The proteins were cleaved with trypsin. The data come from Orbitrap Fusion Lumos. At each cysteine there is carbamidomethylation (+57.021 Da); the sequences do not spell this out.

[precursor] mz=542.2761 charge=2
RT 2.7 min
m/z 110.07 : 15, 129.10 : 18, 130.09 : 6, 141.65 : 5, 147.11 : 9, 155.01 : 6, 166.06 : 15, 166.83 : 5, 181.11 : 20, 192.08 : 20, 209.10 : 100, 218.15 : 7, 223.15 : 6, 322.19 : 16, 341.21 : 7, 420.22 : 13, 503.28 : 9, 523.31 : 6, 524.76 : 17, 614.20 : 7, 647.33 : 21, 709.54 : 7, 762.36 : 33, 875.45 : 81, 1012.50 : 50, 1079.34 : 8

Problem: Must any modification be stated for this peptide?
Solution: Modifications to report: none.

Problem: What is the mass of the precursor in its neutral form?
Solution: 1082.538 Da, obtained as 2 × (m/z − 1.00728).

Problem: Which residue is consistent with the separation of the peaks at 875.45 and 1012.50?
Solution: The two peaks differ by 137.05; this matches histidine (H), residue mass 137.06.

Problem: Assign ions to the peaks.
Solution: 147.11 y1+ +K, 218.15 y2+ +A, 503.28 y5+ +PST, 647.33 y7+ +SG, 762.36 y8+ +D, 875.45 y9+ +L, 1012.50 y10+ +H, 209.10 b2+ +AH, 322.19 b3+ +L, 129.10 y1-H2O+, 130.09 y1-NH3+, 181.11 a2+, 110.07 Imm-H

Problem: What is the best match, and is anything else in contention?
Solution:
  AHLDSGPSTAK	99%

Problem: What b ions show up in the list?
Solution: b2 and b3.